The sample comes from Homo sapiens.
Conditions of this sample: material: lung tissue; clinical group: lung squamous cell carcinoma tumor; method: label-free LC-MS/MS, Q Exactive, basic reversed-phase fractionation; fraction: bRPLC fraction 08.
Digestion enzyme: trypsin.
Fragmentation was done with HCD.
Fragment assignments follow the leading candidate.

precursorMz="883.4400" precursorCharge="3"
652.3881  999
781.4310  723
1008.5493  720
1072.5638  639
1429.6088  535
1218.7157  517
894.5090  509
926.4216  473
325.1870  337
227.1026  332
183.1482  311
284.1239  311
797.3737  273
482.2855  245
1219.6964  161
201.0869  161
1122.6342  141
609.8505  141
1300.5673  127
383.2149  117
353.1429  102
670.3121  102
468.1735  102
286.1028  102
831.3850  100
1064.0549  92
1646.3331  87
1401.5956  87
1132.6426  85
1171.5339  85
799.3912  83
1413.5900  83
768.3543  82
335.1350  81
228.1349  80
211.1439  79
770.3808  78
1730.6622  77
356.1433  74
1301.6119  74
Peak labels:
y3 383.2149
y4 482.2855
y6 652.3881
y7 781.4310
y8 894.5090
y9 1008.5493
y11^2 609.8505
y19^2 1072.5638
b2 201.0869
b11 1171.5339
b12 1300.5673
b13 1429.6088
y19-NH3^2 1064.0549
b3-H2O 284.1239
int(PL-CO) 183.1482
int(PL) 211.1439
int(PE) 227.1026
int(LN) 228.1349
int(PLN) 325.1870
int(PEE) 356.1433
Potential peptides:
1) EATSDPSRTPEEEPLNLEGLVAHR picked at isotope +1	good, 90%
Elemental formula: C111H179N33O42
Theoretical neutral mass: 2646.2885 Da
Source protein: Tensin-1 (TNS1, Q9HBL0)
Neutral mass: 2647.298 Da (M+1 peak)
Stretches of unproven order: E1-A2, T3-D5, P6-E11, P14-L15, G19-L20, A22-R24